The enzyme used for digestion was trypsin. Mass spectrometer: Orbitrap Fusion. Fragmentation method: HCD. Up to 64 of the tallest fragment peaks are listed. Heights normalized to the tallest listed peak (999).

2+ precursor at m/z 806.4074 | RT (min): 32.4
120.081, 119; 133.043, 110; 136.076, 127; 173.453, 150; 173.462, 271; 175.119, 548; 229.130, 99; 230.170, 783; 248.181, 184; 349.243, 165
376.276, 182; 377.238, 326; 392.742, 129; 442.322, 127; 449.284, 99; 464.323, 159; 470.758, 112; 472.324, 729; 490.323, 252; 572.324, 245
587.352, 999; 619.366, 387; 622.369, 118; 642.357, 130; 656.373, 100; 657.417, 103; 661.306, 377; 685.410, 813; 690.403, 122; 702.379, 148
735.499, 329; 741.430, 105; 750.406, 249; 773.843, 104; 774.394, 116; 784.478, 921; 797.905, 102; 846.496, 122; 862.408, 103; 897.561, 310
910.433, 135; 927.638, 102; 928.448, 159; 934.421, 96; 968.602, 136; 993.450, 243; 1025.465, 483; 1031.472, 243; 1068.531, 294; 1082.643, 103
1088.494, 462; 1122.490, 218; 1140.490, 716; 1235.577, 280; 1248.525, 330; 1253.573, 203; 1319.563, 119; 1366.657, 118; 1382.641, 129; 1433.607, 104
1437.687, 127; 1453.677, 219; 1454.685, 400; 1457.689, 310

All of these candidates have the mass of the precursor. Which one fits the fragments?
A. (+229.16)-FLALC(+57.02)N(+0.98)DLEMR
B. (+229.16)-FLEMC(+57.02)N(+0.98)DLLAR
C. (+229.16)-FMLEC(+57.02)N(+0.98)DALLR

Candidate B, (+229.16)-FLEMC(+57.02)N(+0.98)DLLAR.

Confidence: very high
What each peak is: 120.08 (F immonium) | 133.04 (C(cam) immonium) | 175.12 (y1) | 229.13 (y2-NH3) | 230.17 (intact tag) | 349.24 (a1) | 377.24 (b1) | 472.32 (y4) | 490.32 (b2) | 587.35 (y5) | 619.37 (b3) | 702.38 (y6) | 750.41 (b4) | 862.41 (y7) | 910.43 (b5) | 993.45 (y8) | 1025.47 (b6) | 1122.49 (y9) | 1140.49 (b7) | 1235.58 (y10) | 1253.57 (b8) | 1366.66 (b9) | 1437.69 (b10)